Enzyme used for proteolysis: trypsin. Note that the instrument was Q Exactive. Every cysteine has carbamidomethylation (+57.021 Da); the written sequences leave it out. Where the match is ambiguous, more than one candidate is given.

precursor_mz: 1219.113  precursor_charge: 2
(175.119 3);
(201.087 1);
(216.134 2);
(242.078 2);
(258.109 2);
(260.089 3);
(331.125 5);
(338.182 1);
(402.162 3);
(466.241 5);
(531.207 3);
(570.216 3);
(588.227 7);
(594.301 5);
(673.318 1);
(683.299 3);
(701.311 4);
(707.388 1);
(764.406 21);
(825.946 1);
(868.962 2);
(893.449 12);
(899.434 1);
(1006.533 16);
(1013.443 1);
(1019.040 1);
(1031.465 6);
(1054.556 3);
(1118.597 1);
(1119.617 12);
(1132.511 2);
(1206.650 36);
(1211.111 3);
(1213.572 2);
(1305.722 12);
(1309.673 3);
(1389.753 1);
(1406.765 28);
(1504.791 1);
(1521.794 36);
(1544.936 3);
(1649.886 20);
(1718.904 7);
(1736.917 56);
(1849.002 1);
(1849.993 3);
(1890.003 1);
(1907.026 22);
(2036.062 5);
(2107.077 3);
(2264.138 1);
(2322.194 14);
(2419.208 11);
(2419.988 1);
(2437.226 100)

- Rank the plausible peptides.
  DSGAAEGISKDTVSLLEGLQGAYR
Certainty: confident, 99%
Other candidates: none in contention

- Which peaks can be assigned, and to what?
  - y1, 175.119
- y2, 338.182
- y4, 466.241
- y5, 594.301
- y6, 707.388
- y7, 764.406
- y8, 893.449
- y9, 1006.533
- y10, 1119.617
- y11, 1206.650
- y12, 1305.722
- y13, 1406.765
- y14, 1521.794
- y15, 1649.886
- y16, 1736.917
- y16(2+), 868.962
- y17, 1849.993
- y18, 1907.026
- y19, 2036.062
- y23, 2322.194
- b3, 260.089
- b4, 331.125
- b5, 402.162
- b6, 531.207
- b7, 588.227
- b8, 701.311
- b11, 1031.465
- b12, 1132.511
- y16-18, 1718.904
- y18-17, 1890.003
- b3-18, 242.078
- b7-18, 570.216
- b8-18, 683.299
- b13-18, 1213.572
- a8, 673.318
- parent, 2437.226
- internal-AE, 201.087
- internal-SK, 216.134
- internal-AEG, 258.109

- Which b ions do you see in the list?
  b3, b4, b5, b6, b7, b8, b11 and b12.

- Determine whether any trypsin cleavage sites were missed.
  1, located after K10.

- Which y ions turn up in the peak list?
  y1, y2, y4, y5, y6, y7, y8, y9, y10, y11, y12, y13, y14, y15, y16, y17, y18, y19 and y23.